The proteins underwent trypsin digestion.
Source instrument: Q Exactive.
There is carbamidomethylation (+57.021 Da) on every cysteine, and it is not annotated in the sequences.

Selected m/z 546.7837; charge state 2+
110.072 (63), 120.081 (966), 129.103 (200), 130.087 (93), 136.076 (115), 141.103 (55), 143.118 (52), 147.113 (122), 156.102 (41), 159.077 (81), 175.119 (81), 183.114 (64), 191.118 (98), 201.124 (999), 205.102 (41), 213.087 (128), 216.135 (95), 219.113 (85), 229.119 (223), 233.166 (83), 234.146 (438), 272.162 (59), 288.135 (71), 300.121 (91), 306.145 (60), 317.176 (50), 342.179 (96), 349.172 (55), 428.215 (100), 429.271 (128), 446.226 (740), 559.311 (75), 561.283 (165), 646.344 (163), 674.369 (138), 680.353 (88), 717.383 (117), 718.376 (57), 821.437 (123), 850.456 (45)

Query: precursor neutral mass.
1091.553 Da, the result of (m/z minus 1.00728) times 2.

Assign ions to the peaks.
147.113 is y1 +K; 234.146 is y2 +S; 349.172 is y3 +D; 446.226 is y4 +P; 559.311 is y5 +L; 646.344 is y6 +S; 717.383 is y7 +A; 229.119 is b2 +DL; 129.103 is y1-H2O; 130.087 is y1-NH3; 216.135 is y2-H2O; 428.215 is y4-H2O; 201.124 is a2; 191.118 is FA-CO internal; 213.087 is PD internal; 219.113 is FA internal; 288.135 is FAS-H2O internal; 300.121 is PDS internal; 306.145 is FAS internal; 120.081 is Imm-F

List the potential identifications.
DLFASLPDSK
Estimated probability: 99%
Lower-ranked matches: nothing close
Another precursor seems to contribute: TGLFIAMPSR, 2+, precursor 546.80. Ions: 159.077 is b2; 175.119 is y1; 272.162 is b3; 561.283 is y5; 674.369 is y6; 821.437 is y7